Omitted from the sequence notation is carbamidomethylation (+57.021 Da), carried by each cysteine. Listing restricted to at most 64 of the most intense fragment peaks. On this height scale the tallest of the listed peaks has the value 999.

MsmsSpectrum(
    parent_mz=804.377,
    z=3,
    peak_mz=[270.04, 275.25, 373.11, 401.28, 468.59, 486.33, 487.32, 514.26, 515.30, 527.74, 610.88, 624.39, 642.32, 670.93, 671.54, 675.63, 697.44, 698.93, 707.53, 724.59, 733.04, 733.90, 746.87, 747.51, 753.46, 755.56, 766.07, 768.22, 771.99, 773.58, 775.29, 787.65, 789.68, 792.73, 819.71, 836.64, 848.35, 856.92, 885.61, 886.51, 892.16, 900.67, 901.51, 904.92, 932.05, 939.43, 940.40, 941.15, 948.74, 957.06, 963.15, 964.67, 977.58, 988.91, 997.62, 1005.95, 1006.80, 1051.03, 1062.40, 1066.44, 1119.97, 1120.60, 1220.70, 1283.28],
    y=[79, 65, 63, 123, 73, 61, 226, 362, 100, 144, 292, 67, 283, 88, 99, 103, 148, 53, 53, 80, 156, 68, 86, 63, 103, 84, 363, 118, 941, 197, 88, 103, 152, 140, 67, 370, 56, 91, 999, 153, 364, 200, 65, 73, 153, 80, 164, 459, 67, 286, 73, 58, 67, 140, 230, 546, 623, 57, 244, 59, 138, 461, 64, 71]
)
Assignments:
270.04	b(3)-H2O
275.25	y(2)
401.28	b(4)
486.33	a(5)
487.32	y(4)
514.26	b(5)
515.30	b(5) 13C
610.88	y(11)++
624.39	b(6)-H2O
642.32	b(6)
670.93	b(12)-H2O++ or y(18)+++
697.44	y(6)
771.99	p-H3PO4+++
773.58	y(14)++
836.64	y(16)-H3PO4++
856.92	y(15)++
885.61	y(16)++
900.67	y(17)-H3PO4++
940.40	y(17)-H2O++
957.06	y(18)-H3PO4++
1005.95	y(18)++
1062.40	b(10) or y(19)++
1119.97	y(20)++
1220.70	y(11)
Peptide call: ATDILQGS(+79.97)PVES(+79.97)GPTTPLPDKK
Certainty: 65%
Alternative assignments: ATDILQGS(+79.97)PVESGPTT(+79.97)PLPDKK 25%; ATDILQGS(+79.97)PVESGPT(+79.97)TPLPDKK 5%
Neutral mass: 2410.109 Da

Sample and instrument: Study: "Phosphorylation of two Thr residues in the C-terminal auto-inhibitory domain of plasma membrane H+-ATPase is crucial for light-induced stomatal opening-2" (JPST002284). The analysed material came from Arabidopsis thaliana. Recorded for this sample: material: guard cell protoplasts; extract: phosphopeptide enrichment (HAMMOC titania). Peptides were generated by digestion with trypsin. Spectra were acquired on LTQ Orbitrap. MS2 resolution: low (0.5 m/z tolerance).